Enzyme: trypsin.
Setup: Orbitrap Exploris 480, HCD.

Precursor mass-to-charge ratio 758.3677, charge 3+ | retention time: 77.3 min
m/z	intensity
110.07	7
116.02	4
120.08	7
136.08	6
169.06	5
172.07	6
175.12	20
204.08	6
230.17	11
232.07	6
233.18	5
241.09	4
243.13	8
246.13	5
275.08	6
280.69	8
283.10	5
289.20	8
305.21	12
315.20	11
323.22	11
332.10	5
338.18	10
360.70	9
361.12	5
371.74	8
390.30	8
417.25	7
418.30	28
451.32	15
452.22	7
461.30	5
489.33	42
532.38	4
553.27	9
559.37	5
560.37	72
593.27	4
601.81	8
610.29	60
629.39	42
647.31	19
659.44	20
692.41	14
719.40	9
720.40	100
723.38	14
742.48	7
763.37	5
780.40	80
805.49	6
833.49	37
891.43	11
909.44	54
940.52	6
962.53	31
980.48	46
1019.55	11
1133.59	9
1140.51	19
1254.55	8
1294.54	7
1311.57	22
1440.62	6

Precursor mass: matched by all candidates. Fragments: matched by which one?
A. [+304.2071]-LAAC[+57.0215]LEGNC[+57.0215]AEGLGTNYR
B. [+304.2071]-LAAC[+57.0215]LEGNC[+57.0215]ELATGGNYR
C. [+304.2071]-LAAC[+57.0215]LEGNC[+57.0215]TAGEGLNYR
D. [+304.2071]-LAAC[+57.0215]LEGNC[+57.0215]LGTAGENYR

A.

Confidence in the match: 99%
Fragment matches:
136.08	Y immonium
172.07	int GN
175.12	y1
204.08	int AC[+57.0215]-CO
232.07	int AC[+57.0215]
243.13	int LE
275.08	int NC[+57.0215]
305.21	whole tag
332.10	int GNC[+57.0215]
338.18	y2
361.12	int C[+57.0215]AE
390.30	a1
418.30	b1
452.22	y3
489.33	b2
532.38	a3
553.27	y4
560.37	b3
593.27	y5-NH3
610.29	y5
692.41	a4
720.40	b4
723.38	y6
763.37	y7-NH3
780.40	y7
805.49	a5
833.49	b5
891.43	y8-H2O
909.44	y8
962.53	b6
980.48	y9
1019.55	b7
1133.59	b8
1140.51	y10
1254.55	y11
1294.54	y12-NH3
1311.57	y12
1440.62	y13